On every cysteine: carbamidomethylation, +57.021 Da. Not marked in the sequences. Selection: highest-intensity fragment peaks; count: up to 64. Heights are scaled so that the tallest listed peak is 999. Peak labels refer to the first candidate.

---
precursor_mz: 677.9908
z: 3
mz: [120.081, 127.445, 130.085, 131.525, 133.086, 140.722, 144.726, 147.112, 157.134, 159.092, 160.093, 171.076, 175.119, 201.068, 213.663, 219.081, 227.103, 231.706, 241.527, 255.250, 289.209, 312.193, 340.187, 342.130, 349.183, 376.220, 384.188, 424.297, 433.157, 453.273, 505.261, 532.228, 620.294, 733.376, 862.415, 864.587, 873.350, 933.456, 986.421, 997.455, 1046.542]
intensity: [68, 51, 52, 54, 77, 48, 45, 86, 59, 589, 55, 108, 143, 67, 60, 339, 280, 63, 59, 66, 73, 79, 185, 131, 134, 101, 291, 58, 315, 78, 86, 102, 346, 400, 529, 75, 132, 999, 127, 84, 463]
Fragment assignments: y1 at 147.112, y3 at 376.220, y4 at 505.261, y5 at 620.294, y6 at 733.376, y7 at 862.415, y8 at 933.456, y9 at 1046.542, b3 at 433.157, b4 at 532.228, b7 at 873.350, b8 at 986.421, y1-NH3 at 130.085, a2 at 219.081, int. PE at 227.103, int. PEI at 340.187, int. DPE at 342.130, int. PEIL at 453.273, immonium W at 159.092, immonium W iso1 at 160.093
First choice: DMWVDPEILAELDETQK 99%
Modifications: none | Formula: C89H138N20O32S | Calculated monoisotopic mass: 2030.9507 Da | Error: -0.1 ppm | Share of listed intensity explained: 75% | Backbone bonds with an ion: 11 of 16 | Neutral mass: 2030.951 Da | Residues whose order the peaks leave open: D1-W3, D5-E7, T15-Q16

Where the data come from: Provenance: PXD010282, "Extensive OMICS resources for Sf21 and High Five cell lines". Species in the dataset: Spodoptera frugiperda and Trichoplusia ni. Sample details: strain: High Five; material: cells; extract: tryptic peptides, high pH reversed-phase prefractionated; method: MaxQuant Andromeda peak list, HCD FTMS. The protease here was trypsin. These are deconvoluted peaks, so an ion of higher charge, the precursor included, can appear at its 1+ m/z.